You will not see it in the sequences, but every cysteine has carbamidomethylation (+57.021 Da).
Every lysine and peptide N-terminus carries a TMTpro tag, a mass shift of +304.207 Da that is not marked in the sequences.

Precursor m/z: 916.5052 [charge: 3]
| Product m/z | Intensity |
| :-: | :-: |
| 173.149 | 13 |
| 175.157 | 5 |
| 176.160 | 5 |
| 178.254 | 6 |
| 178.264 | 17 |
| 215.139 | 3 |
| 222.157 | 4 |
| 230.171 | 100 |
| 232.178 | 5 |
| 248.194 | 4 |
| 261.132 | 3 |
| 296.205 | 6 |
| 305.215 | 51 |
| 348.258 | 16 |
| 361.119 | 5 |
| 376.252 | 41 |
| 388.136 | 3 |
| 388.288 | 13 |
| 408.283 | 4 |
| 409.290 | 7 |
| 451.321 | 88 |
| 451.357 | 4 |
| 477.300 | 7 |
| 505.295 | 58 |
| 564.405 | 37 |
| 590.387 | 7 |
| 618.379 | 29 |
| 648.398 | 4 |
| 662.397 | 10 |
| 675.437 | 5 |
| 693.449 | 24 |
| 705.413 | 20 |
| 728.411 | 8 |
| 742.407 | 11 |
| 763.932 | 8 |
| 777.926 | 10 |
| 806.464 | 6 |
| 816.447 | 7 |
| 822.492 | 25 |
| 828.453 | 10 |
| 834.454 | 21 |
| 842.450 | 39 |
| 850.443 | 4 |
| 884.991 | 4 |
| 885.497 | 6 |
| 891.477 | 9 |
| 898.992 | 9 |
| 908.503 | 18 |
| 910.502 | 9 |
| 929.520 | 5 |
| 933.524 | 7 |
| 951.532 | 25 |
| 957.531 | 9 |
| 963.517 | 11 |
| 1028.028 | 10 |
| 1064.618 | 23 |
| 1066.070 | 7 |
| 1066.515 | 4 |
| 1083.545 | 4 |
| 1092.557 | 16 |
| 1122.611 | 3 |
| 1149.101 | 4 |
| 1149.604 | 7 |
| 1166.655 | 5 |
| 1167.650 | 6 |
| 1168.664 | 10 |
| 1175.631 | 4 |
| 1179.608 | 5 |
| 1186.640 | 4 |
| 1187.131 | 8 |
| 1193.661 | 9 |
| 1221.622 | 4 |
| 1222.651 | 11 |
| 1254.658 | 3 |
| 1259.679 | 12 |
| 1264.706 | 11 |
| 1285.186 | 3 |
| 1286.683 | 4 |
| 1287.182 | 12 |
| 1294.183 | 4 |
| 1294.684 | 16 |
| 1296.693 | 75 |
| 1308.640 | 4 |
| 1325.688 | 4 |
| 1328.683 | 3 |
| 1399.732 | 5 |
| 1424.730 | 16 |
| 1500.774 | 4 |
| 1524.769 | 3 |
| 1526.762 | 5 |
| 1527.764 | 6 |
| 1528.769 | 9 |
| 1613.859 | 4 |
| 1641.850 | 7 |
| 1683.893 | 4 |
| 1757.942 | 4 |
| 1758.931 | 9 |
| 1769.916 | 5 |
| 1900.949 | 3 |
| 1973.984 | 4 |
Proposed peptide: AELSEGKCAELEEELK - very strong, 99%
Molecular formula: C100[13C]21H202N22[15N]6O40S; Theoretical neutral mass: 2746.4880 Da; Bonds covered: 15 of 15; From protein: Tropomyosin alpha-1 chain (Tpm1, P58771); Precursor neutral mass: 2746.494 Da
Annotated peaks:
451.321,y1
505.295,b2
305.215,intact tag
376.252,b1
842.450,b10 2+
564.405,y2
618.379,b3
822.492,y4
951.532,y5
693.449,y3
1064.618,y6
834.454,b5
705.413,b4
348.258,a1
1424.730,y9
1092.557,b14 2+
742.407,b8 2+
963.517,b12 2+
1264.706,y8
1028.028,b13 2+
777.926,b9 2+
662.397,b7 2+
891.477,b6
898.992,b11 2+
1193.661,y7
910.502,precursor-H2O 3+
957.531,y11 2+
1187.131,y15 2+ isotope
590.387,a3
933.524,y5-H2O
477.300,a2
816.447,b5-H2O
1149.604,b15 2+ isotope
806.464,a5
675.437,y3-H2O
361.119,internal CAE
1683.893,b10
1149.101,b15 2+
1186.640,y15 2+
1083.545,b14-H2O 2+
388.136,internal EEE

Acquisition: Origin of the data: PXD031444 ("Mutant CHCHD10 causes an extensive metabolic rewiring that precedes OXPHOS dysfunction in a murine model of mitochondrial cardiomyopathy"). The biological source of the sample is Mus musculus. Recorded for this sample: material: heart. Digestion: trypsin. Instrument = Orbitrap Fusion Lumos; fragmentation = HCD.